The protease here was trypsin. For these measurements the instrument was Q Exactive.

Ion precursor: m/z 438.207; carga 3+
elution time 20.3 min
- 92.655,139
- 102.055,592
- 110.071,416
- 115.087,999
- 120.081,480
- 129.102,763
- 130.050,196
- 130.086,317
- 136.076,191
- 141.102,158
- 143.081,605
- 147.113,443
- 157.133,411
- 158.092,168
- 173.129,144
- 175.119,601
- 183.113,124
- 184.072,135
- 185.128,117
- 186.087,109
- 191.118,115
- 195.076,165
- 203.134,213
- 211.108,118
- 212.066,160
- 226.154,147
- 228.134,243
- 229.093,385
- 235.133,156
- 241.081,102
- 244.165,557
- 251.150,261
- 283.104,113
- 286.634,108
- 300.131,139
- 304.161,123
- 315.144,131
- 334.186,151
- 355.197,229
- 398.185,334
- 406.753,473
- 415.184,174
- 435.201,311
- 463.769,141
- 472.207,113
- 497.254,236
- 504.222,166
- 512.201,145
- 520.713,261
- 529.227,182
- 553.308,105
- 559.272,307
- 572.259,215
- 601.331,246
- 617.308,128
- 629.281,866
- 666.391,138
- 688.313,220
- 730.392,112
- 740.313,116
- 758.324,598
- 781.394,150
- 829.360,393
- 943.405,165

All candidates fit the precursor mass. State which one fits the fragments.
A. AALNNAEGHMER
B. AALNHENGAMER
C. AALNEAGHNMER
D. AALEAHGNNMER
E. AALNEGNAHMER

It is A, AALNNAEGHMER. Matching b and y ions: 14 for A, 7 for B, 7 for C, 5 for D and 9 for E.

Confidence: 99%
Peaks accounted for: 115.087 = a2+ | 629.281 = y5+ | 143.081 = b2+ | 175.119 = y1+ | 758.324 = y6+ | 102.055 = immonium E | 110.071 = immonium H | 829.360 = y7+ | 435.201 = y3+ | 520.713 = y9-NH3++ | 572.259 = y4+ | 529.227 = y9++ | 415.184 = y7++ | 158.092 = y1-NH3+ | 943.405 = y8+ | 300.131 = int NNA | 315.144 = y5++ | 304.161 = y2+ | 740.313 = y6-H2O+ | 472.207 = y8++ | 286.634 = y4++
Looks chimeric with: LHM[Oxidation]VEEGEEPK [z=3] - 147.113 = y1+ | 244.165 = y2+ | 251.150 = b2+ | 398.185 = b3+ | 497.254 = b4+ | 559.272 = y5+ | 688.313 = y6+